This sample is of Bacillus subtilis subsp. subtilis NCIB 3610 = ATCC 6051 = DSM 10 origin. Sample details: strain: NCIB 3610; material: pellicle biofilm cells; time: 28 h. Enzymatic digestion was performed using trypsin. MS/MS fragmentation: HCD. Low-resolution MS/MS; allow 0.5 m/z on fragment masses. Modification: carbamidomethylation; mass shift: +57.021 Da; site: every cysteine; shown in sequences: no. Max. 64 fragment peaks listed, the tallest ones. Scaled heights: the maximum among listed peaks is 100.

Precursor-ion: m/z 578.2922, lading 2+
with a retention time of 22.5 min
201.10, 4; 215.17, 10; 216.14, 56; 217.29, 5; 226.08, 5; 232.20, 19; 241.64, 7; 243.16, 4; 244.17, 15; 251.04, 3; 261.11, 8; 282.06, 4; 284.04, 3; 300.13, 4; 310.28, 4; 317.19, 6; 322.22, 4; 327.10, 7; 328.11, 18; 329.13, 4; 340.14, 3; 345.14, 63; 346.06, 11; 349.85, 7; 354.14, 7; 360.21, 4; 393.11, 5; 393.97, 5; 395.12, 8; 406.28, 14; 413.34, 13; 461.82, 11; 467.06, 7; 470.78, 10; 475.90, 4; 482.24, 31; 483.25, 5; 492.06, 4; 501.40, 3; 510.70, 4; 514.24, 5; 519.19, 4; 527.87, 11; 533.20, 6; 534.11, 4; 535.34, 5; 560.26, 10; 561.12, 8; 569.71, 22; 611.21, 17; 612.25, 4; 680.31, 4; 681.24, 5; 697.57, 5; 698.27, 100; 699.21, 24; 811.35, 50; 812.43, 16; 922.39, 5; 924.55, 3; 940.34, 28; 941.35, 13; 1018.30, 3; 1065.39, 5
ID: TNEISEHLGR (0.99)
Theoretical neutral mass: 1154.5680 Da; Explained intensity: 68%; Source protein: Small ribosomal subunit biogenesis GTPase RsgA (rsgA, O34530); Protein positions: 192-201; Residues the ladder does not order: H7-L8, G9-R10
Peak assignments:
698.27	y6
345.14	y3 or b3
216.14	b2
811.35	y7
482.24	y4
940.34	y8
699.21	y6 13C
232.20	y2
328.11	b3-NH3 or y3-NH3
611.21	y5
812.43	y7 13C
406.28	y7(2+) or b7(2+)
941.35	y8 13C
461.82	y8-H2O(2+)
527.87	y9(2+)
470.78	y8(2+)
215.17	y2-NH3
317.19	a3
681.24	y6-NH3
922.39	y8-H2O
483.25	y4 13C
680.31	y6-H2O
612.25	y5 13C
924.55	b8